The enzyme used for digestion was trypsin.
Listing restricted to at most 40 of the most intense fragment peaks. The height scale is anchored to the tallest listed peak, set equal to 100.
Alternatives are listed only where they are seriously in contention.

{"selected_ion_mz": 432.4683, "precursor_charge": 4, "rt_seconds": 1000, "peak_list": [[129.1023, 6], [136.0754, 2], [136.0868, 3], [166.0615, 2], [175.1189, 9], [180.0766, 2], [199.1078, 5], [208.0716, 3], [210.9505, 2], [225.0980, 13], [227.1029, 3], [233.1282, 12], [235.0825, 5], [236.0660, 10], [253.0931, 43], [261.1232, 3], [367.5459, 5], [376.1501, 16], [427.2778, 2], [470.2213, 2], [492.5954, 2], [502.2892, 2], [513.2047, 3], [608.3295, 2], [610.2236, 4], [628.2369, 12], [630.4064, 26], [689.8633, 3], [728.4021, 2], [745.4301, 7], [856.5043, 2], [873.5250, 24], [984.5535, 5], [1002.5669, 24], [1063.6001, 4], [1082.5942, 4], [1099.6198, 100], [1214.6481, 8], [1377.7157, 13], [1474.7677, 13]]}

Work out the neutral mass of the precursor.
It is 1725.844 Da, since (m/z − 1.00728) × 4 gives that value.

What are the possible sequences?
DHPYDPEKDSVLRR, secure

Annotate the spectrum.
175.1189 → y1
630.4064 → y5
745.4301 → y6
873.5250 → y7
1002.5669 → y8
1099.6198 → y9
1214.6481 → y10
1377.7157 → y11
1474.7677 → y12
253.0931 → b2
513.2047 → b4
628.2369 → b5
427.2778 → y3-NH3
728.4021 → y6-NH3
856.5043 → y7-NH3
984.5535 → y8-H2O
1082.5942 → y9-NH3
235.0825 → b2-H2O
610.2236 → b5-H2O
225.0980 → a2
199.1078 → int PE-CO
227.1029 → int PE
233.1282 → int PY-CO
261.1232 → int PY
376.1501 → int PYD
470.2213 → int DPEK
136.0754 → imm. Y

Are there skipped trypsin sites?
2 (after K8 and R13).

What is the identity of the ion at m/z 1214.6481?
At m/z 1214.6481: y10, corresponding to the last 10 residues (DPEKDSVLRR), charge 1+.

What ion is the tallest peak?
The peak at m/z 1099.6198 is assigned to y9, which represents the last 9 residues (PEKDSVLRR), charge 1+.

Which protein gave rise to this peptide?
V-type proton ATPase subunit F (SMACR_01757, A0A8S9A406), residues 104 to 117.